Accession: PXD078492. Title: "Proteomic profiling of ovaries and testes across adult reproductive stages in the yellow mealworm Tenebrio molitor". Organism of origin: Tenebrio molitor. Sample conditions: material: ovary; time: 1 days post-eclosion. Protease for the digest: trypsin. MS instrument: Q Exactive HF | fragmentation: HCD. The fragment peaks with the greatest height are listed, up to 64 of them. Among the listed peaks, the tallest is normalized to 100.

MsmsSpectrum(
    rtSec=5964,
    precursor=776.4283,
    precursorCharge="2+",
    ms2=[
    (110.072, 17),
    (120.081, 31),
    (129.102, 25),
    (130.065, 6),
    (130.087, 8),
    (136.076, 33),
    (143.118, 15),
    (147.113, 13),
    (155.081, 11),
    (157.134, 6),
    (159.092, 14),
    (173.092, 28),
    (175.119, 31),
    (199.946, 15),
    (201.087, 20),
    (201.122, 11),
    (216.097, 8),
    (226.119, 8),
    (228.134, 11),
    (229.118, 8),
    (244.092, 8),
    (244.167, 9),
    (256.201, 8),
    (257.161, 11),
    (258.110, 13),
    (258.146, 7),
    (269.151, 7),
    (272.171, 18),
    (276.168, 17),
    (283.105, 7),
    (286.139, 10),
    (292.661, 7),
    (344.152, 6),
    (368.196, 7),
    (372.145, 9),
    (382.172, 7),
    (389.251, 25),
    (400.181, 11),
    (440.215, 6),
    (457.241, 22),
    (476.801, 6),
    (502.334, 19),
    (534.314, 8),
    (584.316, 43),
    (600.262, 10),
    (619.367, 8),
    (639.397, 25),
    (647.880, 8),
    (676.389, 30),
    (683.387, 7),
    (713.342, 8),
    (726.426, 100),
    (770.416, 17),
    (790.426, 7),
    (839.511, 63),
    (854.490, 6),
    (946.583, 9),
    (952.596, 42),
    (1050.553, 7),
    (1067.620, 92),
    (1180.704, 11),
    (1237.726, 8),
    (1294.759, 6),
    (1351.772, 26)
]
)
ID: AEGGGIDLISHIITR, confident, 99%
PTMs: none
Calculated mass: 1550.8417 Da
Precursor error: +0.3 ppm
Share of listed intensity explained: 61%
Bonds covered: 13 of 14
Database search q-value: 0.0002
Protein: Glycerol-3-phosphate dehydrogenase [NAD(+)] (GEV33_012823, A0A8J6H8F0)
Protein positions: 460-474
Measured neutral mass: 1550.842 Da
Identified fragments: {"y_1+ +R": 175.119, "y_2+ +T": 276.168, "y_3+ +I": 389.251, "y_4+ +I": 502.334, "y_5+ +H": 639.397, "y_6+ +S": 726.426, "y_7+ +I": 839.511, "y_8+ +L": 952.596, "y_8++": 476.801, "y_9+ +D": 1067.620, "y_9++": 534.314, "y_10+ +I": 1180.704, "y_11+ +G": 1237.726, "y_11++": 619.367, "y_12+ +G": 1294.759, "y_12++": 647.880, "y_13+ +G": 1351.772, "y_13++": 676.389, "b_2+ +AE": 201.087, "b_3+ +G": 258.110, "b_7+": 600.262, "b_8+ +L": 713.342, "a_2+": 173.092, "int(IS)": 201.122, "int(GGI)": 228.134, "int(ID)": 229.118, "int(EGG)": 244.092, "int(GID)": 286.139, "H immonium": 110.072}